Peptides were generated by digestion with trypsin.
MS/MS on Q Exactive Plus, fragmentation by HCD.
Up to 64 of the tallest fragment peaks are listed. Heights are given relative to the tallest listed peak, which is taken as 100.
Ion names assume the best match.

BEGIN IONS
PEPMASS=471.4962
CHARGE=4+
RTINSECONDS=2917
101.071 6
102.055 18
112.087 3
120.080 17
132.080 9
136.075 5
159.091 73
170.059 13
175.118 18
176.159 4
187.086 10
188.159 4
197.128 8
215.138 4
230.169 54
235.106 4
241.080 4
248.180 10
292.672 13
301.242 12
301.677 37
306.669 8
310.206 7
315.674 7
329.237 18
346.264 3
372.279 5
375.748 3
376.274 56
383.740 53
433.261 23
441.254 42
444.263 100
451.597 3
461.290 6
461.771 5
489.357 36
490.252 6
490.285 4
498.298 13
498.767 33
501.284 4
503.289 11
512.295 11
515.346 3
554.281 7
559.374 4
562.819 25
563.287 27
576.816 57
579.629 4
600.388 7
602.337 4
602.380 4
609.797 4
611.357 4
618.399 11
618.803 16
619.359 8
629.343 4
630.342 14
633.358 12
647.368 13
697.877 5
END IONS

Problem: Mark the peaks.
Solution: 175.118 is y1, 310.206 is y3^2, 383.740 is y4^2, 441.254 is y5^2, 498.767 is y6^2, 563.287 is y7^2, 329.237 is b1, 444.263 is b2, 630.342 is b3, 515.346 is y2-NH3, 602.380 is y3-NH3, 490.252 is y6-NH3^2, 554.281 is y7-H2O^2, 618.803 is y8-NH3^2, 301.242 is a1, 235.106 is internal FS, 101.071 is Imm-Q, 102.055 is Imm-E, 112.087 is Imm-R-NH3, 120.080 is Imm-F, 159.091 is Imm-W, 230.169 is cleaved tag

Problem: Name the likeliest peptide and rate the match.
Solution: (+229.16)-VDWQEN(+0.98)DFSK(+229.16)R
Confidence: 99%
Could also be: none

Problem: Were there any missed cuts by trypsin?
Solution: The sequence shows 1: after K10.

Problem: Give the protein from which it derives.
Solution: Acetyl-CoA carboxylase 1 (Acaca, Q5SWU9), residues 266 to 276.

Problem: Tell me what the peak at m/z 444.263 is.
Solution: You are looking at b2 at m/z 444.263, which corresponds to the first 2 residues (VD), charge 1+.